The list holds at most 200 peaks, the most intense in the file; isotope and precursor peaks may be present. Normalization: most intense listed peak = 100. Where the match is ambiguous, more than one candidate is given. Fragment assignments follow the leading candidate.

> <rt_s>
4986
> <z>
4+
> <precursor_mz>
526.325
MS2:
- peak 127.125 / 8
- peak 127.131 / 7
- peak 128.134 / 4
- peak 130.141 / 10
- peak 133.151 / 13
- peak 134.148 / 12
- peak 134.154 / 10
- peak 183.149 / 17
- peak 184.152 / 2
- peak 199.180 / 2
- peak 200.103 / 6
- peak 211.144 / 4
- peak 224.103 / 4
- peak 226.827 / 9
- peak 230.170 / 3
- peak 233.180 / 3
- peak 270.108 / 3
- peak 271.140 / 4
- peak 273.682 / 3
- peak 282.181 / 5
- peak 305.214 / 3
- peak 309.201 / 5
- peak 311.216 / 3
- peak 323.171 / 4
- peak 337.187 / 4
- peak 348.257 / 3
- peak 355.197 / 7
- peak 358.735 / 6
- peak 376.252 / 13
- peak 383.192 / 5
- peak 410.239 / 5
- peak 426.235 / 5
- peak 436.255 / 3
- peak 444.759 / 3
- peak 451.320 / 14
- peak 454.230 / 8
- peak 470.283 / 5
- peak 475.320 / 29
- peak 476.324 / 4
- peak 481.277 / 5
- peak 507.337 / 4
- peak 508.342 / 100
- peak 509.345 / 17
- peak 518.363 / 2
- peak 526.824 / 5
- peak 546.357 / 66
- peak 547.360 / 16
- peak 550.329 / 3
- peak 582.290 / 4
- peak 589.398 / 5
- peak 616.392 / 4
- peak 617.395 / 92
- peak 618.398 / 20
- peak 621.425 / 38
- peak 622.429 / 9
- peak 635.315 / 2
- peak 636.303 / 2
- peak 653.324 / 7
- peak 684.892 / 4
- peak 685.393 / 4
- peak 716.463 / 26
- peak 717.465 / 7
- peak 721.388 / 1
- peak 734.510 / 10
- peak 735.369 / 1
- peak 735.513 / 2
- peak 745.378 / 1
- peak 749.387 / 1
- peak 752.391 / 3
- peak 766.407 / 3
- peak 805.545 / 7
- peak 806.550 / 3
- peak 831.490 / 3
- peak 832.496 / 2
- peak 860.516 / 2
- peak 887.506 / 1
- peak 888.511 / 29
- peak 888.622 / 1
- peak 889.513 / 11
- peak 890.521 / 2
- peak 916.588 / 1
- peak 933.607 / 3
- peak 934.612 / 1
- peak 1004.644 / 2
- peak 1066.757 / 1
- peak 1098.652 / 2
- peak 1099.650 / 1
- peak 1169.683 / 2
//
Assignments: 451.320 [y1 +K[TMTpro]], 508.342 [y2 +G], 621.425 [y3 +I], 311.216 [y3^2], 734.510 [y4 +L], 805.545 [y5 +A], 933.607 [y6 +Q], 1004.644 [y7 +A], 376.252 [b1 +[TMTpro]-A], 475.320 [b2 +V], 546.357 [b3 +A], 617.395 [b4 +A], 716.463 [b5 +V], 831.490 [b6 +N[Deamidated]], 888.511 [b7 +G], 1098.652 [b9 +PI], 1169.683 [b10 +A], 348.257 [a1], 518.363 [a3], 589.398 [a4], 860.516 [a7], 183.149 [int PI-CO], 200.103 [int AQ], 211.144 [int PI], 270.108 [int N[Deamidated]GP], 271.140 [int AQA], 282.181 [int PIA], 383.192 [int N[Deamidated]GPI], 410.239 [int PIAQ], 481.277 [int PIAQA], 305.214 [whole tag], 127.125 [tag reporter], 127.131 [tag reporter], 128.134 [tag reporter], 130.141 [tag reporter], 133.151 [tag reporter], 134.148 [tag reporter], 134.154 [tag reporter], 184.152 [int PI-CO isotope], 476.324 [b2 isotope], 509.345 [y2 isotope], 547.360 [b3 isotope], 618.398 [b4 isotope], 622.429 [y3 isotope], 717.465 [b5 isotope], 735.513 [y4 isotope], 806.550 [y5 isotope], 832.496 [b6 isotope], 889.513 [b7 isotope], 890.521 [b7 2nd isotope], 934.612 [y6 isotope], 1099.650 [b9 isotope]
Candidate sequences:
- [TMTpro]-AVAAVN[Deamidated]GPIAQALIGK[TMTpro], toss-up
- [TMTpro]-AVAAVN[Deamidated]GPIAQAILGK[TMTpro], toss-up
Mass alone cannot separate the I and L versions.
Precursor neutral mass: 2101.271 Da

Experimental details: The sample was digested using trypsin. MS/MS acquired on Orbitrap Fusion Lumos.